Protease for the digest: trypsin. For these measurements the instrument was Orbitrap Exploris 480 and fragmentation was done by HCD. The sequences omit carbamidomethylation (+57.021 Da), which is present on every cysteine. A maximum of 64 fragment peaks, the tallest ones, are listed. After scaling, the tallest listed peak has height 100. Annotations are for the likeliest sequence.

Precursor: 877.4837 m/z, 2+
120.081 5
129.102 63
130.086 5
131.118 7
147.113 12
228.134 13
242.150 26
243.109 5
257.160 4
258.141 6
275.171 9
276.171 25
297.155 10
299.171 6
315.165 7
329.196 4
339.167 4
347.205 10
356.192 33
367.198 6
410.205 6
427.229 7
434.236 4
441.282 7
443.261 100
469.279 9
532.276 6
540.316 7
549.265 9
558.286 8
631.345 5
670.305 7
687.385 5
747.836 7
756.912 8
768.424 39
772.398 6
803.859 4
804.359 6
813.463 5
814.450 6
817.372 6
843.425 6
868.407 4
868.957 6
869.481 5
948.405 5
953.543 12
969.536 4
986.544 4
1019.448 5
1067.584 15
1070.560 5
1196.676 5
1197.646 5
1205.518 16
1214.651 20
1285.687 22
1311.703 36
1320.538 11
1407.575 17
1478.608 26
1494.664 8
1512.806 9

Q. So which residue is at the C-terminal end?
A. K, lysine.

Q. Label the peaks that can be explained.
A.
y1 +K	147.11
y2 +Q	275.17
y4 +PA	443.26
y5 +D	558.29
y7 +PI	768.42
y9 +GK	953.54
y10 +N	1067.58
y11 +F	1214.65
y12 +A	1285.69
y14 +NL	1512.81
y14 2+	756.91
b2 +IQ	242.15
b3 +N	356.19
b4 +L	469.28
b5 +A	540.32
b6 +F	687.39
b9 +NGK	986.54
b11 +PI	1196.68
b12 +D	1311.70
y1-H2O	129.10
y1-NH3	130.09
y2-H2O	257.16
y2-NH3	258.14
b3-NH3	339.17
a4	441.28
NL internal	228.13
QN internal	243.11
PAQ internal	297.16
NLA internal	299.17
QNLA internal	427.23
immonium F	120.08

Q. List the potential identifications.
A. IQNLAFNGKPIDPAQK 99%

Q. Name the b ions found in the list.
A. b2, b3, b4, b5, b6, b9, b11 and b12.

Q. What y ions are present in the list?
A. y1, y2, y4, y5, y7, y9, y10, y11, y12 and y14.